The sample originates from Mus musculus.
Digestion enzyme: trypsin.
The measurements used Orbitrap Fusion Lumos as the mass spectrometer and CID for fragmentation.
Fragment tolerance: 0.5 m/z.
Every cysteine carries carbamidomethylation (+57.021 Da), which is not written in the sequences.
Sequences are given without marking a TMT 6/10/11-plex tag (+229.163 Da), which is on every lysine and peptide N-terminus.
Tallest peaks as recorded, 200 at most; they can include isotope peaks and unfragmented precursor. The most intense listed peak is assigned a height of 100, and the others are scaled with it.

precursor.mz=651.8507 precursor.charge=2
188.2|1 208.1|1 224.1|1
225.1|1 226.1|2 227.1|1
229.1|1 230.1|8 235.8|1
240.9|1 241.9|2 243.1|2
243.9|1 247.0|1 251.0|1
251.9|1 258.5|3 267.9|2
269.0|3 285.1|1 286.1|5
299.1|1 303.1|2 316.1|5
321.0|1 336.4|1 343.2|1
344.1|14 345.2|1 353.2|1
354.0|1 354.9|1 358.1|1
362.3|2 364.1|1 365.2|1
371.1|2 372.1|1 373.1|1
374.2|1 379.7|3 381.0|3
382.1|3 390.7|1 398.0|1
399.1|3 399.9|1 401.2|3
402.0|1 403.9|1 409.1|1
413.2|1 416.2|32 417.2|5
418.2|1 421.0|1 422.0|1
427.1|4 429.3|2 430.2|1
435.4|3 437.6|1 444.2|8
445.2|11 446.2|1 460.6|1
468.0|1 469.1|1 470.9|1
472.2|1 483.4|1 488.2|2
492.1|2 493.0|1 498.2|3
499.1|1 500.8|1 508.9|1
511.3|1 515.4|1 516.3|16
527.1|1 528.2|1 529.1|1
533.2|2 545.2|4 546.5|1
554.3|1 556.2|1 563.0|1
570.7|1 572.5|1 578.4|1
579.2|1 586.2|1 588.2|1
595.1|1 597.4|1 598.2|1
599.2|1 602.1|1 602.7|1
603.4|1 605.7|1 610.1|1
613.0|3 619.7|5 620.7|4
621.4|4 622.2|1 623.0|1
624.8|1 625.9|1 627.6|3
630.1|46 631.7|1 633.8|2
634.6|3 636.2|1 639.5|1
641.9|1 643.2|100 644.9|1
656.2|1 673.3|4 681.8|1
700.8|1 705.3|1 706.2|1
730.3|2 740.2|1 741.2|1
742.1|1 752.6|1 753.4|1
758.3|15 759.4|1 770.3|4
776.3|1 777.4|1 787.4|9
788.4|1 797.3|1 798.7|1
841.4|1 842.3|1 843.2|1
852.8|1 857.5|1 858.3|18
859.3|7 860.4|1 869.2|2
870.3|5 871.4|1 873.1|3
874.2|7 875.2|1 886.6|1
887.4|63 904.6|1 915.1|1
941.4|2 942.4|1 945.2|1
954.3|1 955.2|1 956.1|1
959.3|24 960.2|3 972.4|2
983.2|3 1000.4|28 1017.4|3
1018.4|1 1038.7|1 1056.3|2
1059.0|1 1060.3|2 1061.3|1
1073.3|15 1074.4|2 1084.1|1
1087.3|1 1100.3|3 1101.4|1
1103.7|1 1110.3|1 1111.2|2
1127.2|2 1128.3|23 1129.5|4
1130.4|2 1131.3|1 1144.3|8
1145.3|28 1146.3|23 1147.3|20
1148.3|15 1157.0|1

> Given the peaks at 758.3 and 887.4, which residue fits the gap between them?
Difference 129.1, in line with glutamate (E) (residue mass 129.0).

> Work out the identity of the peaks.
y2-NH3 = 286.1, y2 = 303.1, a1 = 316.1, b1 = 344.1, y3-NH3 = 399.1, y3-NH3 13C = 399.9, y3 = 416.2, b2-H2O = 427.1, b2 = 445.2, b2 13C = 446.2, b3-H2O = 498.2, b3-H2O 13C = 499.1, b3 = 516.3, y4 = 545.2, b4 = 630.1, precursor-H2O^2+ = 643.2, y5 = 673.3, b5 = 758.3, b5 13C = 759.4, y6-NH3 = 770.3, y6 = 787.4, y6 13C = 788.4, y7 = 858.3, b6-NH3 = 870.3, b6-NH3 13C = 871.4, b6 = 887.4, y8-H2O = 941.4, y8-H2O 13C = 942.4, y8 = 959.3, y8 13C = 960.2, b7 = 1000.4, b8 = 1128.3, b8 13C = 1129.5

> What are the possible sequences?
NTANQELQR - 99%

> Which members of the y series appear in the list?
y2, y3, y4, y5, y6, y7 and y8.